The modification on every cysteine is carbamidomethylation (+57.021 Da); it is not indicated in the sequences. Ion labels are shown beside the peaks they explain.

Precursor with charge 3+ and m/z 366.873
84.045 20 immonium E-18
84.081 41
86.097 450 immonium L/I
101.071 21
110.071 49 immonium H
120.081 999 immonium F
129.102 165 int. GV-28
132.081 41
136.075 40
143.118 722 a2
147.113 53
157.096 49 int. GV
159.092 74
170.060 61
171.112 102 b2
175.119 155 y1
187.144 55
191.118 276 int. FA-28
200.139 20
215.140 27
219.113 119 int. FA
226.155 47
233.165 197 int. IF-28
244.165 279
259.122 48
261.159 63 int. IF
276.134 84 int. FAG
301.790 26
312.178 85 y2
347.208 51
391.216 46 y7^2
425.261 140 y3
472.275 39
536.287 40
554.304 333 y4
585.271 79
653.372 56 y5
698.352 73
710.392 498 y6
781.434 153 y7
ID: GIFAGVELHR
P(correct): 99%
PTMs: none | From protein: CAP-Gly domain-containing protein (SMACR_00349, A0A8S8ZFD3) | Position in protein: 152-161 | Observed mass: 1097.597 Da

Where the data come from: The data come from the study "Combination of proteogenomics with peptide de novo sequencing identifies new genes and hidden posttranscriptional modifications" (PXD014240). Derived from Sordaria macrospora. Sample details: strain: R19027 (wild type); genotype: wild type; genome: PRJNA391581; material: mycelium; time: 7 days; medium: BMM liquid medium; method: trypsin digestion, pH 8. Protein cleavage by trypsin.